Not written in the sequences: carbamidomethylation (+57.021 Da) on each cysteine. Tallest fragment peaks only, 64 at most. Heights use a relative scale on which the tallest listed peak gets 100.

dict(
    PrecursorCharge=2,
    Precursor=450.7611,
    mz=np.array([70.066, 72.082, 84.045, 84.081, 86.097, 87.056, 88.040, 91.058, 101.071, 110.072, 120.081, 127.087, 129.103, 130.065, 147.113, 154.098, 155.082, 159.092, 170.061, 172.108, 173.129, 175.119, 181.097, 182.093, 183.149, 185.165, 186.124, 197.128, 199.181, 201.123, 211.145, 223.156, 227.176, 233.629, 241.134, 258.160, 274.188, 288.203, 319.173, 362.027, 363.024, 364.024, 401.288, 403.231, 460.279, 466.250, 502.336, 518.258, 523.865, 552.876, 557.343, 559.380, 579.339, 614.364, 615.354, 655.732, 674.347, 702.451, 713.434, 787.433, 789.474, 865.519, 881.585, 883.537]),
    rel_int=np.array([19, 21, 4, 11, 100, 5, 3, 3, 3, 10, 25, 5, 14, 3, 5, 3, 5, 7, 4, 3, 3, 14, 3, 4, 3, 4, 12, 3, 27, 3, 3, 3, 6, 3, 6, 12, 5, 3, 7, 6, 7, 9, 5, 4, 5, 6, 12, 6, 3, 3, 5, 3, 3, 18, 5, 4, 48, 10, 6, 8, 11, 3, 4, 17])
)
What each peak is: 175.119 y1, 274.188 y2, 403.231 y3, 518.258 y4, 674.347 y6, 787.433 y7, 227.176 b2, 199.181 a2, 72.082 immonium V, 84.045 immonium E-H2O, 86.097 immonium L/I, 88.040 immonium D
Candidates, best first:
  LLGVDEVR	99%
Mods: none
Explained intensity: 42%
Cleavages seen: 6 of 7
From protein: GTP cyclohydrolase-2 (ribA, A0A144QF92)

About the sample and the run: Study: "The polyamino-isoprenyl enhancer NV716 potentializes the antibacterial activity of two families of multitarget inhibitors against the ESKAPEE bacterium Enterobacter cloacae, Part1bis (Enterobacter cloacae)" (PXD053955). Species: Enterobacter cloacae. The enzyme used for digestion was trypsin. Measured on Q Exactive Plus. Processing: isotope clusters collapsed and converted to charge 1; other peaks left as measured.